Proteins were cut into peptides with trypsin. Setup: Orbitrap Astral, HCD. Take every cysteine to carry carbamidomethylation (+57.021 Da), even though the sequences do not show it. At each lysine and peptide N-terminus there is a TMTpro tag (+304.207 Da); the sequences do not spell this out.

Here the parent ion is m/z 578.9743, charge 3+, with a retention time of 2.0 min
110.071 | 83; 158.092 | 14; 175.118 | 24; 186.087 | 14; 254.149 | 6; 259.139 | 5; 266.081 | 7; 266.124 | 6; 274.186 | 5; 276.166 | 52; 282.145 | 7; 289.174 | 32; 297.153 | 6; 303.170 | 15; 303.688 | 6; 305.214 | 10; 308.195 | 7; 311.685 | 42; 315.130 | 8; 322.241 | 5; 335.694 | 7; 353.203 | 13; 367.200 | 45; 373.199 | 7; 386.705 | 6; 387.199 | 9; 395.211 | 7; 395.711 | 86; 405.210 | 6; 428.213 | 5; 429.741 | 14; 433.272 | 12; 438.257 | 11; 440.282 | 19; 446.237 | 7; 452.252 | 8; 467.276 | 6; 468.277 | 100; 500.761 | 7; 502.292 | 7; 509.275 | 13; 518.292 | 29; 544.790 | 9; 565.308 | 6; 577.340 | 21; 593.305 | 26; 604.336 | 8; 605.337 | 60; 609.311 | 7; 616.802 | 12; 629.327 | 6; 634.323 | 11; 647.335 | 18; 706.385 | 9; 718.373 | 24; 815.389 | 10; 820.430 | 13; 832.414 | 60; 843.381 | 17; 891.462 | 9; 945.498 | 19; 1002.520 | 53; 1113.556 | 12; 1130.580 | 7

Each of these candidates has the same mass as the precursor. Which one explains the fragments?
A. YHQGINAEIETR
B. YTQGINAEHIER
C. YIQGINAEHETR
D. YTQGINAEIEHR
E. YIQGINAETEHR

Option: A; peptide: YHQGINAEIETR. Counting the matched b and y ions gives 20 for A, 3 for B, 5 for C, 3 for D and 3 for E.

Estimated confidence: secure, 99%
What each peak is:
imm(H)	110.071
y1-NH3	158.092
y1	175.118
int QG	186.087
y2-NH3	259.139
int HQ	266.124
y2	276.166
b2++	303.170
whole tag	305.214
int NAE	315.130
b3++	367.200
b4-H2O++	386.705
y3-H2O	387.199
b4++	395.711
y3	405.210
int INAE	428.213
a1	440.282
b5++	452.252
b1	468.277
b6-NH3++	500.761
b6++	509.275
y4	518.292
b7++	544.790
a2	577.340
b2	605.337
b8++	609.311
y5-H2O	629.327
y11++	634.323
y5	647.335
y6	718.373
y7-NH3	815.389
y7	832.414
y8	945.498
y9	1002.520
y10-NH3	1113.556
y10	1130.580